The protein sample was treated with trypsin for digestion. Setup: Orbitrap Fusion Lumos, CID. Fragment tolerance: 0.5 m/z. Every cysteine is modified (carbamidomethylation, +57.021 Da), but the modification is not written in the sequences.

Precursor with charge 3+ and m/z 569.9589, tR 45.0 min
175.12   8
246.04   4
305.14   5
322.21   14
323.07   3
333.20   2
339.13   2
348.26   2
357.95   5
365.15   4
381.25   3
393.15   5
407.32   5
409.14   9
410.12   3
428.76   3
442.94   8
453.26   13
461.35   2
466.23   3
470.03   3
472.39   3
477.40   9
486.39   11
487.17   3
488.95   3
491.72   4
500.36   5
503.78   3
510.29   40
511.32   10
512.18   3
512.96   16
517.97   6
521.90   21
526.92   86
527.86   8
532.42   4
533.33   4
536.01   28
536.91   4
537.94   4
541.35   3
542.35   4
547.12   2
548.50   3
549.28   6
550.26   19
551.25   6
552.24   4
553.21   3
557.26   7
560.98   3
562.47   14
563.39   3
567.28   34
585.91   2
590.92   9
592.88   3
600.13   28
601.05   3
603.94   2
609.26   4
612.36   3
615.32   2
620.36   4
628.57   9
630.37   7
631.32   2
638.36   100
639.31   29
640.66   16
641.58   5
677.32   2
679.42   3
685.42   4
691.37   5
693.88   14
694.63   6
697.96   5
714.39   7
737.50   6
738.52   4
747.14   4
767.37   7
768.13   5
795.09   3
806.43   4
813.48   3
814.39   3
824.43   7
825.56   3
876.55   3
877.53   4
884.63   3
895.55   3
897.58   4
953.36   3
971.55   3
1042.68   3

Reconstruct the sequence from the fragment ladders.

The neutral mass of the precursor (m/z 569.9589, 3+) is 1706.855 Da.

Reading from the C-terminal end, the y series starts at water plus a proton (19.018):
y1 175.12: +156.10 = R
y2 322.21: +147.09 = F
y3 453.26: +131.05 = M
y4 510.29: +57.03 = G
y5 567.28: +56.99 = G
y6 638.36: +71.08 = A
y(n) 824.43: +186.07 = a gap that fits W, or A + D, or E + G, or S + V (order open)
y(n) 895.55: +71.12 = A
Step from the final y ion to the whole peptide (MH+): 812.31 = an unresolved gap

b series (read from the N-terminus; start 1.007, a proton):
b(n) 615.32: +614.31 = an unresolved gap
b(n) 714.39: +99.07 = V
b(n) 813.48: +99.09 = V
b(n) 971.55: +158.07 = a gap that fits A + S, or G + T (order open)

Between the cleavages of b 971.55 and y 824.43, by the precursor mass: 87.11 = S
Between the cleavages of b 971.55 and y 638.36, by the precursor mass: 98.96 = V

Together the steps give {614.31}VVASVAGGMFR, with each open stretch written as its mass.

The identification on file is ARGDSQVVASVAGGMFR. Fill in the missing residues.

- ARGDSQ: calculated 614.277, observed 614.31
The peptide's calculated mass is 1706.852 Da.

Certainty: near certain, 99%
Annotated peaks: y(1)+ at 175.12; y(2)+ at 322.21; y(3)+ at 453.26; y(4)+ at 510.29; y(5)+ at 567.28; y(6)+ at 638.36; y(8)+ at 824.43; y(9)+ at 895.55; b(6)+ at 615.32; b(7)+ at 714.39; b(8)+ at 813.48; b(9)++ at 442.94; b(10)+ at 971.55; b(10)++ at 486.39; b(11)++ at 536.01; b(13)++ at 600.13; b(14)++ at 628.57; b(15)++ at 693.88; y(5)-NH3+ at 550.26; b(10)-H2O++ at 477.40; b(11)-H2O++ at 526.92; b(12)-H2O++ at 562.47; b(13)-H2O++ at 590.92; y(4)+ M+1 at 511.32; y(5)-NH3+ M+1 at 551.25; y(6)+ M+1 at 639.31; y(8)+ M+1 at 825.56